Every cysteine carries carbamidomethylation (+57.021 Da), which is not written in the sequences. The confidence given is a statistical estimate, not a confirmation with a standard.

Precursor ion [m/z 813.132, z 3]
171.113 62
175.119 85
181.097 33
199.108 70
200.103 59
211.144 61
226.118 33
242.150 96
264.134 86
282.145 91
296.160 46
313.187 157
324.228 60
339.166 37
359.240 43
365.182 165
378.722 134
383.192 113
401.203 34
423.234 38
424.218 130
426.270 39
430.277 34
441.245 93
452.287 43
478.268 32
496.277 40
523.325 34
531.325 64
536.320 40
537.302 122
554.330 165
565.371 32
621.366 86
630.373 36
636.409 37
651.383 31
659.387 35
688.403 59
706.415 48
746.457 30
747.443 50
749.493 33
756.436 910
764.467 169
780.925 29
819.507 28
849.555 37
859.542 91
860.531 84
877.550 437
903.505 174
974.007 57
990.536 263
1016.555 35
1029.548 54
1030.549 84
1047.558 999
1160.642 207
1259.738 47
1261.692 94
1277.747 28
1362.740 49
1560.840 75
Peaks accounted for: y1 at 175.119 | y3 at 359.240 | y4 at 430.277 | y5 at 531.325 | y6 at 659.387 | y7 at 756.436 | y7²⁺ at 378.722 | y8 at 903.505 | y9 at 990.536 | y10 at 1047.558 | y11 at 1160.642 | y12 at 1261.692 | y13 at 1362.740 | y15 at 1560.840 | y15²⁺ at 780.925 | b2 at 200.103 | b3 at 313.187 | b4 at 441.245 | b5 at 554.330 | b6 at 651.383 | b7 at 764.467 | b8 at 877.550 | b12 at 1277.747 | y10-H2O at 1029.548 | b3-NH3 at 296.160 | b4-H2O at 423.234 | b4-NH3 at 424.218 | b5-H2O at 536.320 | b5-NH3 at 537.302 | b7-H2O at 746.457 | b7-NH3 at 747.443 | b8-H2O at 859.542 | b8-NH3 at 860.531 | b12-H2O at 1259.738 | a8 at 849.555 | int IG at 171.113 | int PT-H2O at 181.097 | int PT at 199.108 | int LP at 211.144 | int PQ at 226.118 | int LQ at 242.150 | int LPL at 324.228 | int PTTT at 401.203 | int ALQL at 426.270 | int LQLP at 452.287
Best candidate: QALQLPLLPTTTIGSFPQTAAIR
Confidence: 99%
Modifications: none; Backbone bonds with an ion: 19 of 22; Protein match: 5-methyltetrahydropteroyltriglutamate--homocysteine methyltransferase (metE, Q0K0V6); Location: 420-442; Organism: Cupriavidus necator; Residues whose order the peaks leave open: Q1-A2, P9-T10, A21-I22

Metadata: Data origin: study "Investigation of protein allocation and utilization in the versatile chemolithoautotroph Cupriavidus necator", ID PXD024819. The sample under study is from Cupriavidus necator H16. Conditions of this sample: strain: H16 (DSM 428); genome: GCA_000009285.2; material: whole cells; setting: chemostat steady state; medium: minimal medium, ammonium limitation (fructose carbon source); dilution rate: 0.20 per hour. Proteins were digested with trypsin. Instrument: Q Exactive HF; fragmentation: HCD.